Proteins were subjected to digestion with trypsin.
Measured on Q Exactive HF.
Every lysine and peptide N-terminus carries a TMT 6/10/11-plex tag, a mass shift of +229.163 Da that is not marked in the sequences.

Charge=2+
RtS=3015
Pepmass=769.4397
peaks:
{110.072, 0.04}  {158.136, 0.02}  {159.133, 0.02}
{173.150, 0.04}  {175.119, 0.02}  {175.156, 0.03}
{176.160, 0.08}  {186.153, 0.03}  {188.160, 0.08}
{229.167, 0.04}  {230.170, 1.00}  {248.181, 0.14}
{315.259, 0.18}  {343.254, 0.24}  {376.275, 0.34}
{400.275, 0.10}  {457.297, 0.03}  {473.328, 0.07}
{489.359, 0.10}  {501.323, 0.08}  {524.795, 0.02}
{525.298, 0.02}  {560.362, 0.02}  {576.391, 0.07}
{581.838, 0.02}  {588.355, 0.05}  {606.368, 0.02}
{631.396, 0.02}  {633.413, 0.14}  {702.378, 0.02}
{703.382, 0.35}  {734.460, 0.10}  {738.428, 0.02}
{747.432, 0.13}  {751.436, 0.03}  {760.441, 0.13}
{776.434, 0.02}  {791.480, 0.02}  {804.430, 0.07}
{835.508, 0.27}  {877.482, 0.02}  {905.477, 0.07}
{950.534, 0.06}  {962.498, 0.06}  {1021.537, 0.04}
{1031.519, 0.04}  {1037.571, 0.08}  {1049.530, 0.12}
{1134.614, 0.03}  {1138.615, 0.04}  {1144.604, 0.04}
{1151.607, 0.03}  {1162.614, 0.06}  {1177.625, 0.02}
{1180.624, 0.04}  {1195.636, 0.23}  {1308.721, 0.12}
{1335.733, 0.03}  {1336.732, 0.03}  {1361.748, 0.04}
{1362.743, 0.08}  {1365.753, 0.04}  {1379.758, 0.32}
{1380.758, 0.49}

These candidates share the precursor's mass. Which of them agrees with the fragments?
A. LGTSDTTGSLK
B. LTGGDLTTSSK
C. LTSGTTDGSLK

A: LGTSDTTGSLK.

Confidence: very high, 99%
Peak identities: [(230.170, "whole tag"), (315.259, "a1"), (343.254, "b1"), (376.275, "y1"), (400.275, "b2"), (473.328, "a3"), (489.359, "y2"), (501.323, "b3"), (560.362, "a4"), (576.391, "y3"), (588.355, "b4"), (633.413, "y4"), (703.382, "b5"), (734.460, "y5"), (760.441, "parent-H2O^2"), (776.434, "a6"), (804.430, "b6"), (835.508, "y6"), (877.482, "a7"), (905.477, "b7"), (950.534, "y7"), (962.498, "b8"), (1021.537, "a9"), (1031.519, "b9-H2O"), (1037.571, "y8"), (1049.530, "b9"), (1134.614, "a10"), (1138.615, "y9"), (1144.604, "b10-H2O"), (1162.614, "b10"), (1177.625, "y10-H2O"), (1195.636, "y10")]